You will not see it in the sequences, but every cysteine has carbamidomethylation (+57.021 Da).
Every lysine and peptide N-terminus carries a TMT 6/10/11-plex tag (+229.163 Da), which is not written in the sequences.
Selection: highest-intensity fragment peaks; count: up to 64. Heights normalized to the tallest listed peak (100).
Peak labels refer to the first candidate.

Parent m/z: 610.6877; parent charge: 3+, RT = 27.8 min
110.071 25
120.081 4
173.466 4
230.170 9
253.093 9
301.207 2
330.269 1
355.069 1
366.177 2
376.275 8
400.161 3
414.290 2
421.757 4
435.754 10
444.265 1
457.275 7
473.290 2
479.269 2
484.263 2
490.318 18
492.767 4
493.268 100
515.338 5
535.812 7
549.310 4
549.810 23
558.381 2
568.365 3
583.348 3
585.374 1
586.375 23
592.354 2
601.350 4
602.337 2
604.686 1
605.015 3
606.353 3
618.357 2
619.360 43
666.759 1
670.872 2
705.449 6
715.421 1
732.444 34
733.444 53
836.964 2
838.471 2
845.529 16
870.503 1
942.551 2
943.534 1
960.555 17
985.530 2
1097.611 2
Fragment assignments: 110.071: immonium H | 120.081: immonium F | 230.170: intact tag | 253.093: HD internal | 301.207: b1 | 366.177: HDL internal | 376.275: y1 | 400.161: FHD internal | 414.290: b2 | 435.754: b6^2+ | 473.290: y2-NH3 | 484.263: b7-H2O^2+ | 490.318: y2 | 493.268: b7^2+ | 515.338: b3 | 549.310: y7^2+ | 549.810: b8^2+ | 558.381: a4 | 568.365: b4-H2O | 586.375: b4 | 601.350: y3-H2O | 602.337: y3-NH3 | 604.686: prec-H2O^3+ | 605.015: prec-NH3^3+ | 606.353: b9^2+ | 619.360: y3 | 670.872: b10^2+ | 705.449: a5 | 732.444: y4 | 733.444: b5 | 845.529: y5 | 870.503: b6 | 942.551: y6-H2O | 943.534: y6-NH3 | 960.555: y6 | 985.530: b7 | 1097.611: y7
Assignment: AITAFHDLIENK (confidence 99%)
Chemical formula: C78[13C]8H138N18[15N]2O23; Error: -2.2 ppm; Explained intensity: 91%; Cleavages seen: 11 of 11; Source protein: 26S proteasome regulatory subunit-like protein (CTHT_0005020, G0RY12); Protein positions: 292-303; Organism: Chaetomium thermophilum; Stretches of unproven order: none

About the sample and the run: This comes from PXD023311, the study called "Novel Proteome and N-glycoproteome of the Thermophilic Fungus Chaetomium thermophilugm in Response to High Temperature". Sample: Thermochaetoides thermophila. Sample details: strain: CGMCC 3.17990; material: mycelium; medium: CCM medium; time: 3 days growth; temperature: 30, 50 and 55 °C mixed in one TMT set; fraction: 9. The proteins were cleaved with trypsin. The spectra come from Q Exactive Plus, and fragmentation was by HCD.